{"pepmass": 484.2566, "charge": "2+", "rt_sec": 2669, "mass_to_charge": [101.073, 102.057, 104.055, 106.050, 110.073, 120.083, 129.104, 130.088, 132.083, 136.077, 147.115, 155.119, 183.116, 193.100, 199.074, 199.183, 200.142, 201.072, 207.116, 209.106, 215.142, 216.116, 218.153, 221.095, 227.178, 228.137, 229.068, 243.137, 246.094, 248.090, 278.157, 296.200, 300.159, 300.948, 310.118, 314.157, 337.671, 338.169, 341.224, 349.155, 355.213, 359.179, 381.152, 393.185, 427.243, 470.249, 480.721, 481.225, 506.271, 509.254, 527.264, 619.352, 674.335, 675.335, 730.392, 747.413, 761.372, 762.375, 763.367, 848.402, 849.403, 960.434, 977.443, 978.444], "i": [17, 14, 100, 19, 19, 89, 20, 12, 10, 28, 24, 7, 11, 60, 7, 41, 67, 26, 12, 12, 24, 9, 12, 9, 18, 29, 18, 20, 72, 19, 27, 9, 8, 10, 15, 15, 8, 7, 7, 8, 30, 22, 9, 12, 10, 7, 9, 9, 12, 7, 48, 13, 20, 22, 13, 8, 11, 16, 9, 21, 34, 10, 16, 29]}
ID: GYQIIDMK, 0.99
Chemical formula: C43H70N10O13S | Precursor error: +14.7 ppm | Intensity explained: 27%
Peak labels: {"104.055": "imm. M", "193.100": "a_2", "136.077": "imm. Y", "278.157": "y_2", "147.115": "y_1", "129.104": "y_1-H2O", "101.073": "imm. Q", "619.352": "y_5", "730.392": "y_6-NH3", "393.185": "y_3", "506.271": "y_4", "130.088": "y_1-NH3", "221.095": "b_2", "349.155": "b_3", "747.413": "y_6"}
Probable second peptide in the scan: MNIIESSFGDHAK [z=3] - y_2 218.153, b_2 246.094, y_3 355.213, b_3 359.179, y_5 527.264, y_6 674.335, y_7 761.372, y_8 848.402, y_9 977.443

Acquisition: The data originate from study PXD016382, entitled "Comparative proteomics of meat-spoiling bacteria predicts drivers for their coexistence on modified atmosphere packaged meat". Recorded for this sample: material: bacterial cells; medium: meat simulation medium; time: exponential growth phase. Peptides were generated by digestion with trypsin. Mass spectrometer: Q Exactive HF-X. Fragmentation method: HCD.